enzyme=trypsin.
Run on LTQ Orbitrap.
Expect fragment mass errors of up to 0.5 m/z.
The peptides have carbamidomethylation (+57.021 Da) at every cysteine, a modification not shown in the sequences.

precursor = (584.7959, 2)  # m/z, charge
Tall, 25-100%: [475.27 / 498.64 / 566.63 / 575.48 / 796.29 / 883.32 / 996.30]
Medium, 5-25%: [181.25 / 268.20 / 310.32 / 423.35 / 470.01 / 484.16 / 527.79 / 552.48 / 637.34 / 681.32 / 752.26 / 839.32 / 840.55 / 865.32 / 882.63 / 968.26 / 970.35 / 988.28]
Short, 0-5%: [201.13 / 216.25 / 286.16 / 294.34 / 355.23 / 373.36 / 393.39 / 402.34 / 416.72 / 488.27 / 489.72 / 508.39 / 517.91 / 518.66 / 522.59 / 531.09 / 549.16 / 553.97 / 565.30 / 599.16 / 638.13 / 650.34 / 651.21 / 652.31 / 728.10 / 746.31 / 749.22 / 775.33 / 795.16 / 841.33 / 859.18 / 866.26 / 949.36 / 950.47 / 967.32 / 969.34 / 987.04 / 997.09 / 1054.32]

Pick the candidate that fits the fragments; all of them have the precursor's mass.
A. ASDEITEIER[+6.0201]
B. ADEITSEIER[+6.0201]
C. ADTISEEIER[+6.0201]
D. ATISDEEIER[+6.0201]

Choice D, ATISDEEIER[+6.0201].

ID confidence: 99%
Peak labels:
| m/z | ion |
|---|---|
| 575.48 | precursor-H2O++ |
| 883.32 | y7+ |
| 498.64 | y8++ |
| 796.29 | y6+ |
| 996.30 | y8+ |
| 681.32 | y5+ |
| 423.35 | y3+ |
| 268.20 | b3-H2O+ |
| 310.32 | y2+ |
| 865.32 | y7-H2O+ |
| 970.35 | b9-H2O+ |
| 988.28 | b9+ |
| 181.25 | y1+ |
| 373.36 | b4+ |
| 355.23 | b4-H2O+ |
| 746.31 | b7+ |
| 286.16 | b3+ |
| 488.27 | b5+ |
| 599.16 | b6-H2O+ |